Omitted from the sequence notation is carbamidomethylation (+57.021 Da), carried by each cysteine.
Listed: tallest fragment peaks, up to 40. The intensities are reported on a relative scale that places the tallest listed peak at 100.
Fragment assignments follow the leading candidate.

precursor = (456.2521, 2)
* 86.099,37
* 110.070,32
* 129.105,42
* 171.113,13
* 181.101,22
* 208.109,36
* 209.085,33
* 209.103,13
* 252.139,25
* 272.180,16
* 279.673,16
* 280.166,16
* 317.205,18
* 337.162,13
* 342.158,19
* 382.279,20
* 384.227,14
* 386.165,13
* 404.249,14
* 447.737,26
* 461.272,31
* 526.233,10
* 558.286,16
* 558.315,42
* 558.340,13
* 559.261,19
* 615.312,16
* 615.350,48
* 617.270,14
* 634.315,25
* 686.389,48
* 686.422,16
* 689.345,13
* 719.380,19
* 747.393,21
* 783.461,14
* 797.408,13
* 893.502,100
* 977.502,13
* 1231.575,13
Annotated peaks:
- 404.25: y4
- 461.27: y5 +G
- 558.32: y6 +P
- 279.67: y6++
- 615.35: y7 +G
- 686.39: y8 +A
- 783.46: y9 +P
- 129.11: y1-H2O
- 208.11: b2-H2O
- 209.09: b2-NH3
- 337.16: b4-NH3
- 634.32: b8-H2O
- 747.39: b9-H2O
- 447.74: precursor-NH3++
- 171.11: internal GI
- 86.10: immonium L/I
First choice: QPAGPGSGIK
Est. probability: 0.99
PTMs: none
Formula: C39H66N12O13
Share of listed intensity explained: 49%
Bonds covered: 6 of 9
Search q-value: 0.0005
Protein: Inactive C-alpha-formylglycine-generating enzyme 2 (sumf2.L, A0A1L8HG58)
Position in protein: 121-130
Taxon: Xenopus laevis
Neutral mass: 910.490 Da

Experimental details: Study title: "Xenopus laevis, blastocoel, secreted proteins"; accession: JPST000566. Biological source: Xenopus laevis. Protein digestion was performed with trypsin.